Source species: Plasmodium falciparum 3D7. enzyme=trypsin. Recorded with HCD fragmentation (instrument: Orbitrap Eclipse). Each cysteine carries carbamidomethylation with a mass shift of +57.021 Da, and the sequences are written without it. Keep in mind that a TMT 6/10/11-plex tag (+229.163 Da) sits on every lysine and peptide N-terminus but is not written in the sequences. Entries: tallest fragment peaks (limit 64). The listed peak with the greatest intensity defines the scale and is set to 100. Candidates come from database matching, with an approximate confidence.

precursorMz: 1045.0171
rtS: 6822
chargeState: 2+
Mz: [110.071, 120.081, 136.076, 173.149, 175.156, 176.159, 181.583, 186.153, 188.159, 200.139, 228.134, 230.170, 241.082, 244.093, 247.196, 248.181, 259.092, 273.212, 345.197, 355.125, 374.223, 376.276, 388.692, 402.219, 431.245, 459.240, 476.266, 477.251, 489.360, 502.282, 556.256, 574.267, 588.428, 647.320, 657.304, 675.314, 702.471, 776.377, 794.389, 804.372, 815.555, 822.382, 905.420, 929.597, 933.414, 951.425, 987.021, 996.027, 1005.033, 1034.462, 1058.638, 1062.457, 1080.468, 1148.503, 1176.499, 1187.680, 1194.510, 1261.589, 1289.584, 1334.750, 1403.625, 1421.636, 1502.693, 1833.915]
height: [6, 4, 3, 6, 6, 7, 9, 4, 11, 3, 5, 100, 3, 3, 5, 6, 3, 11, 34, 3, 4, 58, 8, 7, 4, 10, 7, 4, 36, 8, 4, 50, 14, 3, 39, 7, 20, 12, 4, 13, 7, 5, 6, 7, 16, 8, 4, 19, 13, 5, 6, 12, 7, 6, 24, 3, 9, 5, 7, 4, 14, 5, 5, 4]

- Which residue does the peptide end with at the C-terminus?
  Lysine, written K.

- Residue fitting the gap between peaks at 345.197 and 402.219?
  The match is glycine (G): gap 57.022, residue mass 57.021.

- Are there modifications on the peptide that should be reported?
  Yes, the following: phosphorylation on T5.

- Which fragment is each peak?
  120.081 is imm. F | 200.139 is int. NI-CO | 228.134 is int. NI | 230.170 is cleaved tag | 241.082 is int. EE-H2O | 244.093 is int. EN | 259.092 is int. EE | 345.197 is b1 | 374.223 is a2 | 376.276 is y1 | 402.219 is b2 | 431.245 is a3 | 459.240 is b3 | 489.360 is y2 | 556.256 is b4-H2O | 574.267 is b4 | 588.428 is y3 | 657.304 is b5-H3PO4 | 702.471 is y4 | 804.372 is b6-H3PO4 | 815.555 is y5 | 929.597 is y6 | 933.414 is b7-H3PO4 | 996.027 is prec-H3PO4++ | 1058.638 is y7 | 1062.457 is b8-H3PO4 | 1176.499 is b9-H3PO4 | 1187.680 is y8 | 1289.584 is b10-H3PO4 | 1334.750 is y9 | 1403.625 is b11-H3PO4 | 1502.693 is b12-H3PO4

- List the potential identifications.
  #1 DGGDT[+79.9663]FEENINVLK 0.99

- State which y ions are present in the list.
  y1, y2, y3, y4, y5, y6, y7, y8 and y9.

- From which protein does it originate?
  Uncharacterized protein (PF3D7_0212500, O96205), residues 92 to 105.

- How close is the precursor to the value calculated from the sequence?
  Expected m/z 1045.0164; deviation +0.7 ppm.